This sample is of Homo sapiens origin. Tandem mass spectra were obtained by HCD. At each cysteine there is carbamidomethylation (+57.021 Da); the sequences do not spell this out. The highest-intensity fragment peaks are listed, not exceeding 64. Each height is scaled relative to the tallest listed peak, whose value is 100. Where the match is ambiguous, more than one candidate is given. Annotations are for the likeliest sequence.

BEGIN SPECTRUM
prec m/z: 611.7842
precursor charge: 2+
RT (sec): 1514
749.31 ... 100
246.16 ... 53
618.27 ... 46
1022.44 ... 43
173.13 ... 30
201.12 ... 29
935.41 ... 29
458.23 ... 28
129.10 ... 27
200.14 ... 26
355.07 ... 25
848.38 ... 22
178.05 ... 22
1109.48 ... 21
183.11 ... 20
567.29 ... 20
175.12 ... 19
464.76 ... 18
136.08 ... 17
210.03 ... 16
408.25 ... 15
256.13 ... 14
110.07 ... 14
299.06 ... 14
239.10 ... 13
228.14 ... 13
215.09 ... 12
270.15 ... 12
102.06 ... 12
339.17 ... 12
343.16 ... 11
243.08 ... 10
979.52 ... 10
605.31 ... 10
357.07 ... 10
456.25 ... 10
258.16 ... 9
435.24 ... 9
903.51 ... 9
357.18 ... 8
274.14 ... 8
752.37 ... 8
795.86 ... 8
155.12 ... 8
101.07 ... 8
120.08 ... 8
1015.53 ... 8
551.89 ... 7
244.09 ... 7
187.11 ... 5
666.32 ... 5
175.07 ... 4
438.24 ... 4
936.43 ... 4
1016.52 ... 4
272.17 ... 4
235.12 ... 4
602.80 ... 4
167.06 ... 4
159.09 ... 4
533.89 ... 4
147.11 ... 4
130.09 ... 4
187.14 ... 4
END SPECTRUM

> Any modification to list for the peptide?
No, none to report.

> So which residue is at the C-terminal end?
The residue is arginine (R).

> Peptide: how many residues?
Peptide length = 11 residues.

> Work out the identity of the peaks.
mz,ion
173.13,a2
175.07,internal SS
175.12,y1
183.11,b2-H2O
187.11,internal SV
201.12,b2
246.16,y2
256.13,internal SSV-H2O
270.15,b3-H2O
274.14,internal SSV
357.18,b4-H2O
456.25,b5-H2O
458.23,y4
618.27,y5
749.31,y6
848.38,y7
935.41,y8
1022.44,y9
1109.48,y10

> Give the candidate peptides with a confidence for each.
LSSSVMCPDAR
Estimated probability: 0.99

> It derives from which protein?
Progranulin (GRN, P28799), residues 202 to 212.